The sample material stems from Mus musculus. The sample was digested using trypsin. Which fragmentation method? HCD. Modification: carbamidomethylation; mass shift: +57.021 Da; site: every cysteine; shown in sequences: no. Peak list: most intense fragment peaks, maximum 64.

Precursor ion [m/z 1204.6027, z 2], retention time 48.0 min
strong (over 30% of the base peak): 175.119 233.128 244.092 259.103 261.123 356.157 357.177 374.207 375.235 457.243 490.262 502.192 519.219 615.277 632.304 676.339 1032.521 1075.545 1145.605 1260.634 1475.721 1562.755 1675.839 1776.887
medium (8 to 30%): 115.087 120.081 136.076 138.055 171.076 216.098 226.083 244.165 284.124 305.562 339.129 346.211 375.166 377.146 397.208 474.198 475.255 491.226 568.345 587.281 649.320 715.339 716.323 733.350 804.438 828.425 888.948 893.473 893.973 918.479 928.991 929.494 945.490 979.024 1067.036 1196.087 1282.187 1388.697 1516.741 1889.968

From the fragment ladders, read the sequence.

Charge 2+ and m/z 1204.6027 put the neutral mass of the precursor at 2407.191 Da.

y ladder as read from the C-terminus, with water plus a proton (19.018) as the base:
y1 175.119: +156.101 = R
y3 375.235: +200.116 = a gap (could be L/I + S, or T + V, in either order)
y4 490.262: +115.027 = D
y5 676.339: +186.077 = W
y6 804.438: +128.099 = K
y7 918.479: +114.041 = N
y8 1032.521: +114.042 = N
y9 1145.605: +113.084 = L/I
y10 1260.634: +115.029 = D
y11 1388.697: +128.063 = Q
y12 1475.721: +87.024 = S
y13 1562.755: +87.034 = S
y14 1675.839: +113.084 = L/I
y15 1776.887: +101.048 = T
y16 1889.968: +113.081 = L/I
Subtracting the last y ion from MH+: 518.23 = an unassigned stretch

b series, N-terminal residue first, counted from a proton (1.007):
b? 259.103: +258.096 = a mass that would fit E + E
b? 356.157: +97.054 = P
b? 519.219: +163.062 = Y
b? 632.304: +113.085 = L/I
b? 733.350: +101.046 = T

These singly charged ions give only part of the sequence: [gap 258.096]PYLTLSSQDLNNKWD[gap 200.116]R. Read L as L or I.

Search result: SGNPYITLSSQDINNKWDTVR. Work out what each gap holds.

The gap of 258.096 is SGN, calculated 258.096.
The gap of 200.116 is TV, calculated 200.116.
Whole peptide: calculated 2407.177 Da, measured 2407.191.

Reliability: 90%
Matched peaks: 1562.76: y13, 261.12: PY internal, 502.19: b5-NH3, 1776.89: y15, 375.24: y3, 519.22: b5, 1075.55: y18++, 233.13: PY-CO internal, 615.28: b6-NH3, 1475.72: y12, 244.09: QD internal, 676.34: y5, 1145.61: y9, 175.12: y1, 374.21: PYI internal, 632.30: b6, 259.10: b3, 1032.52: y8, 490.26: y4, 357.18: QDI internal, 1260.63: y10, 1675.84: y14, 356.16: b4, 491.23: a5, 715.34: b7-H2O, 339.13: b4-NH3, 1388.70: y11, 475.26: PYIT internal, 888.95: y15++, 733.35: b7, 216.10: SQ internal, 136.08: immonium Y, 716.32: b7-NH3, 945.49: y16++, 1196.09: p-NH3++, 918.48: y7, 1067.04: y18-NH3++, 804.44: y6, 828.43: b8-H2O, 375.17: NPY internal, 1889.97: y16